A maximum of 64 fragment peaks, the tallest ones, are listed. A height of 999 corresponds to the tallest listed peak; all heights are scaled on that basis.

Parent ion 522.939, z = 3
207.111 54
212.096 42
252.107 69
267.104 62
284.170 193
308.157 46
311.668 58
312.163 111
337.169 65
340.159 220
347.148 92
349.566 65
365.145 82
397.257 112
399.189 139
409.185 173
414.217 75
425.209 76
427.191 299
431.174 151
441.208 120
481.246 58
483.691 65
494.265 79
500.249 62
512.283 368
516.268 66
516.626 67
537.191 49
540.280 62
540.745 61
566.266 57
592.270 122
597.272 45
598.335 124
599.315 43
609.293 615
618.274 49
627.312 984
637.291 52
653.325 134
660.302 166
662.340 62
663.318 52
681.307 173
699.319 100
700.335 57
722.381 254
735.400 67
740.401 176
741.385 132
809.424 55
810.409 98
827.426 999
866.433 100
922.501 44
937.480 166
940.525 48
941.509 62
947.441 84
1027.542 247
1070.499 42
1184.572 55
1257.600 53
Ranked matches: {"PGGQSLSLSLDDLHK": 0.99}
Modifications: none
Calculated mass: 1565.8049 Da
Intensity explained: 59%
Backbone bonds with an ion: 10 of 14
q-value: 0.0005
Species: Mus musculus
Specificity: one end was not made by the enzyme
Peak labels: y2+ 284.170, b4+ 340.159, y3+ 397.257, b5-H2O+ 409.185, y7++ 414.217, b5+ 427.191, y4-H2O+ 494.265, y4+ 512.283, b6+ 540.280, a7+ 599.315, b7-H2O+ 609.293, b7+ 627.312, b8-H2O+ 722.381, b8+ 740.401, b9-H2O+ 809.424, b9-NH3+ 810.409, b9+ 827.426, b10-H2O+ 922.501, b10+ 940.525, y9+ 1027.542

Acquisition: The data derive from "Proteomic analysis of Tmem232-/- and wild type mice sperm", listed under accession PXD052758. Material from Mus musculus was analysed. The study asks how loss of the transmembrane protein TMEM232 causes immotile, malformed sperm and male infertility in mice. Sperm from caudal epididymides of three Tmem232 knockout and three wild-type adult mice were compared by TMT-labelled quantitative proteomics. Recorded for this sample: material: sperm from caudal epididymis; time: 8 weeks old; multiplexed genotypes: Tmem232 knockout and wild type. The proteins had been digested by trypsin. Tandem mass spectra were obtained on timsTOF Pro. Fragments with a clear isotope pattern were recalculated as singly charged ions.